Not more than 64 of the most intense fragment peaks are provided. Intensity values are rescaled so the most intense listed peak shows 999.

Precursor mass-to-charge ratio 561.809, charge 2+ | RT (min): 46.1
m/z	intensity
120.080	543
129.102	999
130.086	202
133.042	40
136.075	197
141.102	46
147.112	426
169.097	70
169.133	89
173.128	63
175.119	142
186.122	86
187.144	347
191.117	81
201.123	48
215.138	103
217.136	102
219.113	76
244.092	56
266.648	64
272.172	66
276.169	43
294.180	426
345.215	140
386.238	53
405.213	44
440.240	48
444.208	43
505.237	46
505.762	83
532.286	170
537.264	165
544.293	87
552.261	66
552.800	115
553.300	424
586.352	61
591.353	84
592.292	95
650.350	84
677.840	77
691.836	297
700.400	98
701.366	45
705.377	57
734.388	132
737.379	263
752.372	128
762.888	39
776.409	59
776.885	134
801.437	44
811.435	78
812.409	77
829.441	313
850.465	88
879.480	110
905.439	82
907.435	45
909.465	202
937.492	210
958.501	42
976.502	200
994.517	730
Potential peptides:
  KGSLSINEFK (almost certain)
Elemental formula: C50H83N13O16 | Monoisotopic mass: 1121.6081 Da | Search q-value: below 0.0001 | Precursor neutral mass: 1121.603 Da | Order taken from the database: none
Matched peaks: 129.102 [y_1-H2O], 994.517 [y_9], 120.080 [imm F], 147.112 [y_1], 294.180 [y_2], 553.300 [p-NH3^2+], 829.441 [b_8], 737.379 [y_6], 937.492 [y_8], 130.086 [y_1-NH3], 976.502 [b_9], 537.264 [y_4], 552.800 [p-H2O^2+], 700.400 [b_7], 850.465 [y_7], 186.122 [b_2], 650.350 [y_5], 811.435 [b_8-H2O], 812.409 [b_8-NH3], 169.097 [b_2-NH3], 173.128 [int(SL-CO)], 586.352 [b_6], 244.092 [int(NE)], 386.238 [b_4], 201.123 [int(SL)], 405.213 [y_3-H2O], 276.169 [y_2-H2O], 444.208 [int(SINE)], 958.501 [b_9-H2O]

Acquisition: Taxon: Cricetulus griseus. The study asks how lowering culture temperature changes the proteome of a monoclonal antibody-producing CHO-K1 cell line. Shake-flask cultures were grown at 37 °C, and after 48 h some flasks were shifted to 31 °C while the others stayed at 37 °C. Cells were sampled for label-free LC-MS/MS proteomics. Sample conditions: strain: CHO-K1 (monoclonal antibody producing); material: cells; medium: SFM-II; treatment: temperature shift to 31 °C. The proteins were cleaved with trypsin. The mass spectrometer used was Orbitrap Eclipse, with HCD as the fragmentation method.